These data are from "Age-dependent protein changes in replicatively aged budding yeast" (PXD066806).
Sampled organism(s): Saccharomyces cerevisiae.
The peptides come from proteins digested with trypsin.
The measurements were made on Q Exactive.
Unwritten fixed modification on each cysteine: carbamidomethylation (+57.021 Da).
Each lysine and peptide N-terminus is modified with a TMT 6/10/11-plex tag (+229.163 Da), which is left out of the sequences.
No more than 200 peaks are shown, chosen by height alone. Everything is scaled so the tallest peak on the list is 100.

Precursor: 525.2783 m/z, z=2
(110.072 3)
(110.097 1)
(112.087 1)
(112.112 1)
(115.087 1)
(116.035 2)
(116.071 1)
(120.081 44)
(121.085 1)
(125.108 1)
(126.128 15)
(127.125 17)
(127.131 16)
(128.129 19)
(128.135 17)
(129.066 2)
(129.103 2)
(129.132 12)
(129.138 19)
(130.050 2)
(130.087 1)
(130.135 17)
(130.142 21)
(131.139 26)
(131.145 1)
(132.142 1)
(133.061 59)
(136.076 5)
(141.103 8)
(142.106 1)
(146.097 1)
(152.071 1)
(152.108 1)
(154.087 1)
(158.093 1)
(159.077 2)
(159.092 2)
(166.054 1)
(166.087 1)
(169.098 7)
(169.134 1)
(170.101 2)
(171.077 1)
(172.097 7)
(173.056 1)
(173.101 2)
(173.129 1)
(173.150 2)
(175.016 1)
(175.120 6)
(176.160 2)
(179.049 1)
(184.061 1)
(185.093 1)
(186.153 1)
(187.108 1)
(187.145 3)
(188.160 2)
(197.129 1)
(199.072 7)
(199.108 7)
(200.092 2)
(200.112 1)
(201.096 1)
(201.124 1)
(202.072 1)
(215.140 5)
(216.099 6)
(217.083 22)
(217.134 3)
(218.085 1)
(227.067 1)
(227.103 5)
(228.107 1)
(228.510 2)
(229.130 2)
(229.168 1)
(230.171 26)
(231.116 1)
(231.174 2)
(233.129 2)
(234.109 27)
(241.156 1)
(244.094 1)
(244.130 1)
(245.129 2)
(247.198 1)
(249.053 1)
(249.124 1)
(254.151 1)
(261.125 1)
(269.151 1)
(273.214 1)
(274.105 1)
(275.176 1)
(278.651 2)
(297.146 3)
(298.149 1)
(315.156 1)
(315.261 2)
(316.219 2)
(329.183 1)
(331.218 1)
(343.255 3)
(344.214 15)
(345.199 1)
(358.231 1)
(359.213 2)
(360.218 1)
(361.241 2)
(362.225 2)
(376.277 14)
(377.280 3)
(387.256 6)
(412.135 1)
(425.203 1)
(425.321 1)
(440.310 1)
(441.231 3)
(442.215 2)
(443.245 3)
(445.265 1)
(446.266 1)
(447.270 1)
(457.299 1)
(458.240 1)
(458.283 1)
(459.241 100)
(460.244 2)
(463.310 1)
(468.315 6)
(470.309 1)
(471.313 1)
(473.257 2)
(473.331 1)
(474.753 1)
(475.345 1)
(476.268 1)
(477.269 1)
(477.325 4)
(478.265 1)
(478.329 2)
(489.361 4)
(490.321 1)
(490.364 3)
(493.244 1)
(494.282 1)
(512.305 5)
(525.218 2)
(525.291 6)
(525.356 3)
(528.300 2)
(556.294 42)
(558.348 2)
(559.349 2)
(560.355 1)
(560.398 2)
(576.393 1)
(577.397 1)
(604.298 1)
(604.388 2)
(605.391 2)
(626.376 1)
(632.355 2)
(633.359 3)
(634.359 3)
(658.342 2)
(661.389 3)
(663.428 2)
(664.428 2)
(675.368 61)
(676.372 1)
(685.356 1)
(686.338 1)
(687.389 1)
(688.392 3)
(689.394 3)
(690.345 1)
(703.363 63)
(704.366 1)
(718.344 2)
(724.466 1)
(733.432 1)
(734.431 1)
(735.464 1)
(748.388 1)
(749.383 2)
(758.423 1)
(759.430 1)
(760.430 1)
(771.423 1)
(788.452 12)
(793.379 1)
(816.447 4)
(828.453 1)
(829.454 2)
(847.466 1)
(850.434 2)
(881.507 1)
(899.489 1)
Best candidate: ENMVITN
P(correct): 0.95
Elemental formula: C41[13C]4H77N10[15N]O15S | Calculated monoisotopic mass: 1048.5426 Da | Share of listed intensity explained: 49% | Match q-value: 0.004 | Protein: Uncharacterized peptidase YFR006W (YFR006W, P43590) | Taxon: Saccharomyces cerevisiae | Termini: one end was not made by the enzyme | Order not fixed by the main ion series: none
Peak labels:
- 133.061: y1
- 234.109: y2
- 446.266: y4
- 359.213: b1
- 473.257: b2
- 604.298: b3
- 703.363: b4
- 816.447: b5
- 116.035: y1-NH3
- 216.099: y2-H2O
- 217.083: y2-NH3
- 329.183: y3-H2O
- 685.356: b4-H2O
- 686.338: b4-NH3
- 899.489: b6-H2O
- 331.218: a1
- 445.265: a2
- 675.368: a4
- 788.452: a5
- 230.171: intact tag
- 126.128: reporter ion
- 127.125: reporter ion
- 127.131: reporter ion
- 128.129: reporter ion
- 128.135: reporter ion
- 129.132: reporter ion
- 129.138: reporter ion
- 130.135: reporter ion
- 130.142: reporter ion
- 131.139: reporter ion
- 131.145: reporter ion
- 132.142: reporter ion isotope
- 218.085: y2-NH3 isotope
- 231.174: intact tag isotope
- 447.270: y4 isotope
- 676.372: a4 isotope
- 704.366: b4 isotope